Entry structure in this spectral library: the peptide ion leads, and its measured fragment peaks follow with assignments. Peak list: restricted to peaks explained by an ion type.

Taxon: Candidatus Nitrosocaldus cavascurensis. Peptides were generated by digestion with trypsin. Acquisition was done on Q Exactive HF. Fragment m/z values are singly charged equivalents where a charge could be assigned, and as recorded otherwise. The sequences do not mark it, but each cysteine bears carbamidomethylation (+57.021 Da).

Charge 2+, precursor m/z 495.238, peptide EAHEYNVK
72.0811 [64] <V immonium>,
84.0811 [58] <K-NH3 immonium>,
102.0550 [7] <a1>,
110.0716 [53] <H immonium>,
129.1022 [69] <y1-H2O>,
130.0862 [28] <y1-NH3>,
147.1126 [56] <y1>,
173.0915 [17] <a2>,
183.0761 [10] <b2-H2O>,
228.1715 [10] <y2-H2O>,
320.1353 [14] <b3-H2O>,
338.1449 [16] <b3>,
407.1542 [12] <internal EYN>,
430.7155 [28] <y7++>,
449.1739 [12] <b4-H2O>,
467.1879 [9] <b4>,
523.2863 [22] <y4>,
544.2139 [14] <internal HEYN>,
652.3281 [26] <y5>,
726.2817 [22] <b6-H2O>,
744.2951 [13] <b6>,
789.3867 [100] <y6>
Posterior probability: 0.99